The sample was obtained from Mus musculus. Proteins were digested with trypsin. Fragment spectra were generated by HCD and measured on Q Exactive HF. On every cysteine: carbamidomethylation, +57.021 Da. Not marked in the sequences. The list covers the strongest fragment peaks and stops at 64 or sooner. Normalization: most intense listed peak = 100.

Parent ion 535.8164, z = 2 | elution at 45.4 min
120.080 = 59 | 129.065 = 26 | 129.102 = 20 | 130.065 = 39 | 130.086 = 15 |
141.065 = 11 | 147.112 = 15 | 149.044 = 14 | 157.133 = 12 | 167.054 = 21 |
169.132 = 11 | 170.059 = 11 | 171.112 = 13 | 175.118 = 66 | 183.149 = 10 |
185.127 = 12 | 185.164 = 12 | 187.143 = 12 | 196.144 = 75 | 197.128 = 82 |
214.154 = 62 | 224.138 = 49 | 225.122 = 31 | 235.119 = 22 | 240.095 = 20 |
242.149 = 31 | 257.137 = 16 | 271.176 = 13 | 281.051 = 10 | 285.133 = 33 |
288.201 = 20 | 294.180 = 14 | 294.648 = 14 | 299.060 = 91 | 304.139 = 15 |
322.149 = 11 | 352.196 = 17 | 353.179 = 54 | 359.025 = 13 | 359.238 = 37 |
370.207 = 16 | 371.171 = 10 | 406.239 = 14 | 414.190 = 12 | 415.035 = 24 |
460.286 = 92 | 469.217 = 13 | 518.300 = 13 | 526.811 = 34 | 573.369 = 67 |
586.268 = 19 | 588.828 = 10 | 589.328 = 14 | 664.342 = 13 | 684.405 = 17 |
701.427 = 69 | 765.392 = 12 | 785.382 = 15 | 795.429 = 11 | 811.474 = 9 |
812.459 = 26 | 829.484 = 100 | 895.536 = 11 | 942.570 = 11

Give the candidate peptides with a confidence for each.
* QLQQLTALR (high)

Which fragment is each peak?
175.118 y1 +R; 288.201 y2 +L; 359.238 y3 +A; 460.286 y4 +T; 573.369 y5 +L; 701.427 y6 +Q; 829.484 y7 +Q; 942.570 y8 +L; 242.149 b2 +QL; 370.207 b3 +Q; 271.176 y2-NH3; 684.405 y6-NH3; 811.474 y7-H2O; 812.459 y7-NH3; 406.239 y7-H2O++; 224.138 b2-H2O; 225.122 b2-NH3; 352.196 b3-H2O; 353.179 b3-NH3; 214.154 a2; 526.811 precursor-H2O++; 157.133 internal AL-CO; 185.127 internal AL

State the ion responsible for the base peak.
mz=829.484; ion=y7; description=the last 7 residues (QQLTALR), charge 1+

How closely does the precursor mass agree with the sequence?
Compared with the calculated m/z (535.8195), the error amounts to -5.7 ppm.

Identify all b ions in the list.
b2 and b3.